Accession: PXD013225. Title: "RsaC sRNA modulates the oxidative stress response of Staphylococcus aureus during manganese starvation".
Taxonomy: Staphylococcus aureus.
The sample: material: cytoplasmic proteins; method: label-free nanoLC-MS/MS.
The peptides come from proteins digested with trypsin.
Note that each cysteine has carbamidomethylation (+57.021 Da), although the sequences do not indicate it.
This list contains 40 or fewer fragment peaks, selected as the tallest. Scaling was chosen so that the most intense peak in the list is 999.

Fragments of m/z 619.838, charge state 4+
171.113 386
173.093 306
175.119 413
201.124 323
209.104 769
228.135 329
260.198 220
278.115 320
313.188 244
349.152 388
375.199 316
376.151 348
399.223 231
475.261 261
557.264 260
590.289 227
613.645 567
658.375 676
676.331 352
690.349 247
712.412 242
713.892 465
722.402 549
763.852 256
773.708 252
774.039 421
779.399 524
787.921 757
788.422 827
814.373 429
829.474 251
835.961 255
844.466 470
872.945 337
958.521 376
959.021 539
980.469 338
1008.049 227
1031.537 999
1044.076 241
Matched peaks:
  375.199 y3 +NNK
  658.375 y13²⁺
  722.402 y14²⁺ +Q
  787.921 y15²⁺ +M
  844.466 y16²⁺ +L
  958.521 y18²⁺ +DL
  1008.049 y19²⁺ +V
  788.422 y23³⁺
  171.113 b2 +LG
  228.135 b3 +G
  676.331 b7
  713.892 y14-NH3²⁺
  779.399 y15-NH3²⁺
  835.961 y16-NH3²⁺
  173.093 internal TA
  278.115 internal GGY
  349.152 internal GGYA
  399.223 internal AVDL
  959.021 y18²⁺+i
Proposed sequence: LGGYAVDLLMQGETAKGVGIKNNK
Est. probability: 99%
Modified residues: none
Calculated monoisotopic mass: 2475.3155 Da
Cleavages seen: 11 of 23
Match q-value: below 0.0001
Source protein: ATP-dependent 6-phosphofructokinase (pfkA, P65694)
Location: 269-292
Species: Staphylococcus aureus
Observed mass: 2475.323 Da
Residues whose order the peaks leave open: Y4-A5, G12-K21, N22-K24